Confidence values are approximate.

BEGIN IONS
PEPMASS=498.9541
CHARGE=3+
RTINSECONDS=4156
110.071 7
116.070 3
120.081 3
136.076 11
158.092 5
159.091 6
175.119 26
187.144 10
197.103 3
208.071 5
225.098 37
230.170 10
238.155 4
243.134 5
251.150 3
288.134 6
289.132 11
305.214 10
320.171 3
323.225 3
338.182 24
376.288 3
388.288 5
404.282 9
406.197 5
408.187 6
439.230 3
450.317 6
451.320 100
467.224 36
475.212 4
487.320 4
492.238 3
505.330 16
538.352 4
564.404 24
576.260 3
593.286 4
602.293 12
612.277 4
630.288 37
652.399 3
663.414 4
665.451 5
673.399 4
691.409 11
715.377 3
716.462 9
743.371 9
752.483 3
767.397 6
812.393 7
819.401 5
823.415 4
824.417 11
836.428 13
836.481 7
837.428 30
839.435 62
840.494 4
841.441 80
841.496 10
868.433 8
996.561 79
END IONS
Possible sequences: {"SHLEYLSTLK(+304.21)": 0.99}
Modifications: a TMTpro tag on K10
Elemental formula: C62[13C]7H112N14[15N]2O20
Calculated mass: 1493.8414 Da
Error: -0.6 ppm
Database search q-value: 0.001
From protein: Amino acid transporter heavy chain SLC3A2 (Slc3a2, P10852)
Position in protein: 139-148
Species: Mus musculus
Marked peaks: 451.320 [y1 +K(+304.21)], 564.404 [y2 +L], 665.451 [y3 +T], 752.483 [y4 +S], 225.098 [b2 +SH], 338.182 [b3 +L], 467.224 [b4 +E], 630.288 [b5 +Y], 743.371 [b6 +L], 320.171 [b3-H2O], 612.277 [b5-H2O], 812.393 [b7-H2O], 197.103 [a2], 439.230 [a4], 602.293 [a5], 715.377 [a6], 406.197 [int(LEY)], 110.071 [imm. H], 136.076 [imm. Y], 305.214 [tag ion]

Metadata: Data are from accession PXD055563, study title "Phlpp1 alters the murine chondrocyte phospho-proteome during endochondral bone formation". Sample: Mus musculus. The sample: material: chondrocytes; extract: total protein (unenriched); fraction: 04. Digested with trypsin. Recorded on Orbitrap Fusion Lumos.